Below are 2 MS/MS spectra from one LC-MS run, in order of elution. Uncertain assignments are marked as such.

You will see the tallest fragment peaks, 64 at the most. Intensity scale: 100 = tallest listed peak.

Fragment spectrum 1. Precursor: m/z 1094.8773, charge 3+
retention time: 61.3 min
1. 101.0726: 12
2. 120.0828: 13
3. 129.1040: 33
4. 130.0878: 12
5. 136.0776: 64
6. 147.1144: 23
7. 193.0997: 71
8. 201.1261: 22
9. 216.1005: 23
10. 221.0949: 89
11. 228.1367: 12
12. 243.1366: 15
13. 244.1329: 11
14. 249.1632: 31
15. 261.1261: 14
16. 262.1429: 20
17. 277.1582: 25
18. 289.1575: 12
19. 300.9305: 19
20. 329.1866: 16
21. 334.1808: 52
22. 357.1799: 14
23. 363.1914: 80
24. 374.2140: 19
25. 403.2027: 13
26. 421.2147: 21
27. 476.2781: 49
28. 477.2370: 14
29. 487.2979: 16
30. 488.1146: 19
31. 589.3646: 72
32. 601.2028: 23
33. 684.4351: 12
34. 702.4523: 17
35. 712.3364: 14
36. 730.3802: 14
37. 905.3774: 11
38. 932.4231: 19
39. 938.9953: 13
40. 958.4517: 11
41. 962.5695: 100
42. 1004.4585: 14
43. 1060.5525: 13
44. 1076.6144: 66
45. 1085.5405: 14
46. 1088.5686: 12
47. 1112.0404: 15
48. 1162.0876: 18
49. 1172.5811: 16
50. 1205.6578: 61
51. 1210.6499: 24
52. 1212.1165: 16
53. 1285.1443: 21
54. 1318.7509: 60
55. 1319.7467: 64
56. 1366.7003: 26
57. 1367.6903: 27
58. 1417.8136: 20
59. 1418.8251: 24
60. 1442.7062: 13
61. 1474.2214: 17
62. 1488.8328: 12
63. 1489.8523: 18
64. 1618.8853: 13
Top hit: GYLSQYM[Oxidation]VTDN[Deamidated]DKMEAVLENPYILITDK picked at isotope +2
Confidence: highly likely
Calculated monoisotopic mass: 3279.5567 Da | Share of listed intensity explained: 77%
Interpreted peaks:
- y1, 147.1144
- y2, 262.1429
- y3, 363.1914
- y4, 476.2781
- y5, 589.3646
- y6, 702.4523
- y8, 962.5695
- y9, 1076.6144
- y10, 1205.6578
- y11, 1318.7509
- y12, 1417.8136
- y20^2, 1162.0876
- y22^2, 1285.1443
- y25^2, 1474.2214
- b2, 221.0949
- b3, 334.1808
- b4, 421.2147
- b6, 712.3364
- b8, 958.4517
- y1-H2O, 129.1040
- y1-NH3, 130.0878
- y2-H2O, 244.1329
- y6-H2O, 684.4351
- b4-H2O, 403.2027
- a2, 193.0997
- int LS, 201.1261
- int SQ, 216.1005
- int LE, 243.1366
- int YL-CO, 249.1632
- int PY, 261.1261
- int YL, 277.1582
- int LSQ, 329.1866
- int LEN, 357.1799
- int PYI, 374.2140
- int PYIL, 487.2979
- Imm-Q, 101.0726
- Imm-Y, 136.0776
- y11 13C, 1319.7467
- y12 13C, 1418.8251

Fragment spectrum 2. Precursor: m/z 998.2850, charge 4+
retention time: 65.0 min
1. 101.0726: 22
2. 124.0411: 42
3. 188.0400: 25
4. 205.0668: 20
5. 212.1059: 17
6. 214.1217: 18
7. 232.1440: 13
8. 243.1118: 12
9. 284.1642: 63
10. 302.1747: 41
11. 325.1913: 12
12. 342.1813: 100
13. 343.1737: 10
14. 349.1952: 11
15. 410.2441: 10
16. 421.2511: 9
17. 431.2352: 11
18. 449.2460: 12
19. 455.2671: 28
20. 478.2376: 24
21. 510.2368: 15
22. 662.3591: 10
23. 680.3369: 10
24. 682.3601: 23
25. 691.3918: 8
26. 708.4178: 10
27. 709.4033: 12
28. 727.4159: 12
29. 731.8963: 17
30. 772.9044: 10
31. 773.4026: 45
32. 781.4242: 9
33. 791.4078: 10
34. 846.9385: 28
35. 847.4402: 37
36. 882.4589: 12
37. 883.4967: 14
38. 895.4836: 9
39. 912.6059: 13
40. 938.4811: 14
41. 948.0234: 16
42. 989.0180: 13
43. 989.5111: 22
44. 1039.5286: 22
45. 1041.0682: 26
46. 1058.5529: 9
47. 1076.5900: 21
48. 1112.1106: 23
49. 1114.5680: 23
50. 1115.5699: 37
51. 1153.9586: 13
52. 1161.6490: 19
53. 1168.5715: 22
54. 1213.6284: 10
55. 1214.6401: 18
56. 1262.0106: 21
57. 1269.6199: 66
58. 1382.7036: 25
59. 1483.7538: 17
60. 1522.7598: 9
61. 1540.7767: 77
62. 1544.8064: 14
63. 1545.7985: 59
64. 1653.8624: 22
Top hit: GM[Oxidation]PNLSVIRPADGNEVVAAWEQAITSTDHPTILVLTR picked at isotope +2
Confidence: more likely than not
Close rivals: GM[Oxidation]PNLSVIRPADGN[Deamidated]EVVAAWEQAITSTDHPTILVLTR picked at isotope +1 (less likely); GM[Oxidation]PN[Deamidated]LSVIRPADGNEVVAAWEQAITSTDHPTILVLTR picked at isotope +1 (less likely)
A deamidated peptide is hard to tell from a heavier isotope of the unmodified one.
Interpreted peaks (best match):
- y8, 912.6059
- y13^2, 727.4159
- y16^2, 883.4967
- y17^2, 948.0234
- y18^2, 1041.0682
- y19^2, 1076.5900
- y20^2, 1112.1106
- y21^2, 1161.6490
- y32^3, 1153.9586
- y35^3, 1262.0106
- b2, 205.0668
- Imm-Q, 101.0726

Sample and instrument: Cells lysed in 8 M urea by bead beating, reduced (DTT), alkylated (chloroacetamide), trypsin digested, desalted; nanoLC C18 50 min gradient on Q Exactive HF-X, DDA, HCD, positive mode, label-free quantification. Conditions of this sample: material: bacterial cells; medium: meat simulation medium; time: exponential growth phase. Proteins were subjected to digestion with trypsin. MS2 spectra: HCD, acquired on Q Exactive HF-X.